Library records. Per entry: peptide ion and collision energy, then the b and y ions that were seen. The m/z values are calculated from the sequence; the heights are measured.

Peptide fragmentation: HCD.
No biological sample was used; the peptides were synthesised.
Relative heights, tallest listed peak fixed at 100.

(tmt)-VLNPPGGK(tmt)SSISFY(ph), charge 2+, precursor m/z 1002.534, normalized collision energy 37
329.239 76 b1
409.116 9 y2
442.323 58 b2
496.148 9 y3
556.366 100 b3
611.390 6 b8++
653.418 8 b4
654.906 8 b9++
698.422 23 b10++
724.855 12 y11++
754.964 14 b11++
798.480 8 b12++
872.014 8 b13++
1254.597 14 y9
1351.650 12 y10
1448.702 22 y11

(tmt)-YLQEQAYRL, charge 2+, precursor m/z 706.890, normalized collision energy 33
288.203 2 y2
393.234 11 b1
451.266 1 y3
506.318 5 b2
522.303 1 y4
634.376 5 b3
641.343 11 b8++
650.362 100 y5
763.419 5 b4
779.405 2 y6
891.477 3 b5
907.463 3 y7
962.514 4 b6
1020.547 4 y8
1125.578 1 b7

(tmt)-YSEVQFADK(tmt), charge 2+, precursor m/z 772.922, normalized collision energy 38
376.276 100 y1
393.234 29 b1
480.266 13 b2
491.303 15 y2
562.340 22 y3
609.308 47 b3
708.377 27 b4
709.408 26 y4
836.435 28 b5
837.467 22 y5
936.535 7 y6
983.504 9 b6
1054.541 4 b7
1065.578 4 y7
1152.610 11 y8
1169.568 15 b8